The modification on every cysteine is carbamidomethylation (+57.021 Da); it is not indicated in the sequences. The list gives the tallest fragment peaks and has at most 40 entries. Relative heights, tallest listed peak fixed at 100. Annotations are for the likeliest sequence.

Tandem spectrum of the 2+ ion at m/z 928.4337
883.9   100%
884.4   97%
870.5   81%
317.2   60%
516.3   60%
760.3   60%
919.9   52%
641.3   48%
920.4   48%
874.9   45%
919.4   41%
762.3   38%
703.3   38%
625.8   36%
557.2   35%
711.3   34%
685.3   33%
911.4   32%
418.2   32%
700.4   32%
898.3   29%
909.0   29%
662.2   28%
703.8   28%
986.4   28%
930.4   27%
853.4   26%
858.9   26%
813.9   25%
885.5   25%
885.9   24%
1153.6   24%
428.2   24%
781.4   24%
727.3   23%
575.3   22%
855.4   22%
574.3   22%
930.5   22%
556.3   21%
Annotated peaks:
516.3	y6
870.5	y9 +PQE
1153.6	y12 +GPE
641.3	y13++ +Q
575.3	b5
703.3	b6 +Q
760.3	b7 +G
986.4	b9 +PE
883.9	b17++
853.4	y9-NH3
428.2	b4-H2O
557.2	b5-H2O
685.3	b6-H2O
418.2	a4
317.2	y3 or b3
919.9	precursor-H2O++
Rank 1: SQTEEQGPEPQEGAAKVA, 90%
Formula: C76H122N22O32
Monoisotopic mass: 1854.8595 Da
Mass error: -3.6 ppm
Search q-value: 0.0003
Species: Homo sapiens
Precursor neutral mass: 1854.853 Da
Peptide ends: one end was not made by the enzyme

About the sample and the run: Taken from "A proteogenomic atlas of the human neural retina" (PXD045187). Sample organism: Homo sapiens. Sample conditions: material: neural retina; clinical group: healthy (no visual impairment). The proteins underwent chymotrypsin digestion. Tandem mass spectra were obtained on timsTOF Pro 2. Fragment masses are of low resolution, good to about 0.5 m/z.